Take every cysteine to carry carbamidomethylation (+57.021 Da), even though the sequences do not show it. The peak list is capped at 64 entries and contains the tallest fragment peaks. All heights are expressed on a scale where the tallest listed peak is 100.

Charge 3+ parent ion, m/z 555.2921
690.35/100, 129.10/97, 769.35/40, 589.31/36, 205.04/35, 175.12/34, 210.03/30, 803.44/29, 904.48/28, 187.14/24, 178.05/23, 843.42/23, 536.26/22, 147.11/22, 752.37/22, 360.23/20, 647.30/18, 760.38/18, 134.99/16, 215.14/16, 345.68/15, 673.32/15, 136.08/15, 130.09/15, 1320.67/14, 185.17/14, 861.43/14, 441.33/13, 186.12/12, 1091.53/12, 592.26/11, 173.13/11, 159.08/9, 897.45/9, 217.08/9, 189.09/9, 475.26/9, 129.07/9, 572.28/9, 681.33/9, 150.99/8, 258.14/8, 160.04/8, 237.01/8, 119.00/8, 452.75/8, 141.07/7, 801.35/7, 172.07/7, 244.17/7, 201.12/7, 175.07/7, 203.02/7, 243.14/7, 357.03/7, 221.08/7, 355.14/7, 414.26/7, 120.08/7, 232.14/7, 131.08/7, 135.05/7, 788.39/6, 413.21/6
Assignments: 175.12 (y1), 232.14 (y2), 360.23 (y3), 475.26 (y4), 589.31 (y5), 690.35 (y6), 345.68 (y6²⁺), 803.44 (y7), 904.48 (y8), 452.75 (y8²⁺), 1320.67 (y12), 159.08 (b2), 647.30 (b7), 760.38 (b8), 861.43 (b9), 572.28 (y5-NH3), 673.32 (y6-NH3), 141.07 (b2-H2O), 413.21 (b5-H2O), 843.42 (b9-H2O), 131.08 (a2), 173.13 (int SI-CO), 186.12 (int GK), 187.14 (int IT-CO), 189.09 (int SE-CO), 201.12 (int SI), 215.14 (int IT), 217.08 (int SE)
First choice: GTGKSESITITNDKGR (0.99)
Modifications: none
Share of listed intensity explained: 49%
Backbone bonds with an ion: 11 of 15
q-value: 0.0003
Protein: Endoplasmic reticulum chaperone BiP (KAR2, P16474)
Organism: Saccharomyces cerevisiae
Order taken from the database: G1-T2, G3-K4, S5-S7

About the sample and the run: Species in the dataset: Chlamydomonas reinhardtii and Saccharomyces cerevisiae. Conditions of this sample: material: cell lysate; medium: full medium with 2% glucose; extract: GFP-Trap co-immunoprecipitation, on-bead tryptic digest. Digestion was done with trypsin. Instrument = Q Exactive HF. Note that fragments of known charge are reported as if singly charged.